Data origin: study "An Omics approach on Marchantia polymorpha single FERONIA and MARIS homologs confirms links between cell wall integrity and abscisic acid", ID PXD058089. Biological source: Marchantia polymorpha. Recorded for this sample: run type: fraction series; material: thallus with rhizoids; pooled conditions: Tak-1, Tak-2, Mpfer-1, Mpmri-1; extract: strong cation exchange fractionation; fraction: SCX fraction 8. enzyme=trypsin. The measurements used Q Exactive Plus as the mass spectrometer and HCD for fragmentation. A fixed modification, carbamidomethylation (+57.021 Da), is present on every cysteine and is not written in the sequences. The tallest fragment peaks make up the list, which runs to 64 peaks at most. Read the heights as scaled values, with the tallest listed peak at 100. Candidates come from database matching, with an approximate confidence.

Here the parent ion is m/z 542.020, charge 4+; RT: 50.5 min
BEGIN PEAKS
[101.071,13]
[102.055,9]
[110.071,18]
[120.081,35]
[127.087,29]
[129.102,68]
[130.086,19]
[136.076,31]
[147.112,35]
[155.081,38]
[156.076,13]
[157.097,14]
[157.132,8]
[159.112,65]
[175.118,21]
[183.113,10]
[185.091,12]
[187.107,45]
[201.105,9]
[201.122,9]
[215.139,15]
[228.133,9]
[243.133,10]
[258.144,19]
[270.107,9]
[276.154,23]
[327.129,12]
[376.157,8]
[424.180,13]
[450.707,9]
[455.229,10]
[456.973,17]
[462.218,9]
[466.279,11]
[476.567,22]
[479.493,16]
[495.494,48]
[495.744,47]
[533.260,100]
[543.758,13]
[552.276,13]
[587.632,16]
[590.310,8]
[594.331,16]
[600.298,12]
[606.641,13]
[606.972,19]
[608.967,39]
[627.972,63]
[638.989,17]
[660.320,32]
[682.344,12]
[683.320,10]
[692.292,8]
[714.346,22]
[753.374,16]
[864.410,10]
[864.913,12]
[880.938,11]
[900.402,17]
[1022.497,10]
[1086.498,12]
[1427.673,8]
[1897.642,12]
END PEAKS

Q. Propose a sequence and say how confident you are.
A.
1. VSPGPGDKPMISVM[Oxidation]YKGEEK: almost certain, 99%

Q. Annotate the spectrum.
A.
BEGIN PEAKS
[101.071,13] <?>
[102.055,9] <E immonium>
[110.071,18] <?>
[120.081,35] <?>
[127.087,29] <PG-CO internal>
[129.102,68] <y1-H2O>
[130.086,19] <y1-NH3>
[136.076,31] <Y immonium>
[147.112,35] <y1>
[155.081,38] <PG internal>
[156.076,13] <?>
[157.097,14] <SP-CO internal>
[157.132,8] <?>
[159.112,65] <a2>
[175.118,21] <?>
[183.113,10] <IS-H2O internal>
[185.091,12] <SP internal>
[187.107,45] <b2>
[201.105,9] <?>
[201.122,9] <IS internal>
[215.139,15] <?>
[228.133,9] <?>
[243.133,10] <?>
[258.144,19] <y2-H2O>
[270.107,9] <PGD internal>
[276.154,23] <y2>
[327.129,12] <GPGD internal>
[376.157,8] <?>
[424.180,13] <PGPGD internal>
[450.707,9] <y7^2>
[455.229,10] <?>
[456.973,17] <?>
[462.218,9] <y4>
[466.279,11] <?>
[476.567,22] <y12^3>
[479.493,16] <?>
[495.494,48] <y18^4>
[495.744,47] <y18^4 M+1>
[533.260,100] <?>
[543.758,13] <y9^2>
[552.276,13] <PGPGDK internal>
[587.632,16] <b17^3>
[590.310,8] <y5>
[594.331,16] <?>
[600.298,12] <y10^2>
[606.641,13] <?>
[606.972,19] <?>
[608.967,39] <y16^3>
[627.972,63] <y17^3>
[638.989,17] <?>
[660.320,32] <y18^3>
[682.344,12] <y12-CH4SO^2>
[683.320,10] <?>
[692.292,8] <?>
[714.346,22] <y12^2>
[753.374,16] <y6>
[864.410,10] <y15^2>
[864.913,12] <y15^2 M+1>
[880.938,11] <b17^2>
[900.402,17] <y7>
[1022.497,10] <?>
[1086.498,12] <y9>
[1427.673,8] <y12>
[1897.642,12] <?>
END PEAKS